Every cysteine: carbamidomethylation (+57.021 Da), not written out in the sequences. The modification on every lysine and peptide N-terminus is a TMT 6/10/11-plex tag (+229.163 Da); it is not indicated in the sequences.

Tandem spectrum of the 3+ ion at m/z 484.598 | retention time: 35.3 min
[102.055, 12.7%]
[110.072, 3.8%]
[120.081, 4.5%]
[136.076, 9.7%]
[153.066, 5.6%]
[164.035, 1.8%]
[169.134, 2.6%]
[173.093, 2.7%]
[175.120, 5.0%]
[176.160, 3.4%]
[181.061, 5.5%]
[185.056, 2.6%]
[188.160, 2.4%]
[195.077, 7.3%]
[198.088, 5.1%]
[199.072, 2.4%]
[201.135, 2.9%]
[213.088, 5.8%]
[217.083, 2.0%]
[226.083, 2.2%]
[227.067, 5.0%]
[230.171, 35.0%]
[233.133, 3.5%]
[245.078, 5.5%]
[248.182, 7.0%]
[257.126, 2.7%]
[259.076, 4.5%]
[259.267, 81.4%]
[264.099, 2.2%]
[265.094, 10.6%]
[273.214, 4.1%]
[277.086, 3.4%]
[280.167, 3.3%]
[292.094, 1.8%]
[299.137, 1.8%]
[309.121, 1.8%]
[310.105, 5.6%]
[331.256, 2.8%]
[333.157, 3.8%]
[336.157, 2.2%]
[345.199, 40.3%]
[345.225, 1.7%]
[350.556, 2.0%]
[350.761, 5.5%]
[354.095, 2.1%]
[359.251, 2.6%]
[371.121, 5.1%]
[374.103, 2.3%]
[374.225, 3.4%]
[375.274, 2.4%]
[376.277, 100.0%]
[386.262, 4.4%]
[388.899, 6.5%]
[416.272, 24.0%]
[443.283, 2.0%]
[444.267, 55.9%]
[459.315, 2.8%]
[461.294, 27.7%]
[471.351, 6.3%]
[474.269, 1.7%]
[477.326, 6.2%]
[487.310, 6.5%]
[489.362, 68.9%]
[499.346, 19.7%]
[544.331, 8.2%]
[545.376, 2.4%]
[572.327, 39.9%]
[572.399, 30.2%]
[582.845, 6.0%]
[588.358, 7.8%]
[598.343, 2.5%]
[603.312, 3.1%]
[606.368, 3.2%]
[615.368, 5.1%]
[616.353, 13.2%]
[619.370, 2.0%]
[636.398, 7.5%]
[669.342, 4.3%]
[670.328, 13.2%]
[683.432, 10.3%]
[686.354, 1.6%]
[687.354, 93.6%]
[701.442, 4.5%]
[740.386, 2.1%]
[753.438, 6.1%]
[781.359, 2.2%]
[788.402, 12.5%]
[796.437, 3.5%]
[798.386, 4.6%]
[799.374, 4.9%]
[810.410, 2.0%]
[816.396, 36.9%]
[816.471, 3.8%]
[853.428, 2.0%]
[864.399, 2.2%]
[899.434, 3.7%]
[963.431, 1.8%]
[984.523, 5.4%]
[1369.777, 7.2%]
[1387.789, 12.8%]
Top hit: DVQDEM[Oxidation]LK (99%)
PTMs: oxidation on M6
Matched intensity: 61%
Protein match: 3-oxoacyl-[acyl-carrier-protein] reductase FabG (fabG, P51831)
Organism: Bacillus subtilis
Observed mass: 1450.772 Da
Order taken from the database: none
Fragment ions: immonium E = 102.055; DE-28 internal = 217.083; DE-18 internal = 227.067; cleaved tag = 230.171; DE internal = 245.078; EM[Oxidation]-18 internal = 259.076; EM[Oxidation] internal = 277.086; b1 = 345.199; y1-17 = 359.251; y1 = 376.277; a2 = 416.272; b2 = 444.267; y2-18 = 471.351; y2 = 489.362; a3 = 544.331; b3 = 572.327; y3-64 = 572.399; y3-17 = 619.370; y3 = 636.398; b4-18 = 669.342; b4-17 = 670.328; b4 = 687.354; y4-64 = 701.442; a5 = 788.402; b5-18 = 798.386; b5-17 = 799.374; b5 = 816.396; y5-64 = 816.471; b6-64 = 899.434; b6 = 963.431

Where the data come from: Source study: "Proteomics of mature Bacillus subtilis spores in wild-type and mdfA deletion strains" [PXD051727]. Organism: Bacillus subtilis PY79. Sample details: strain: PY79; material: mature spores; extract: high pH reversed-phase peptide fraction; fraction: 1. The sample was digested using trypsin. Spectrometer: Orbitrap Fusion.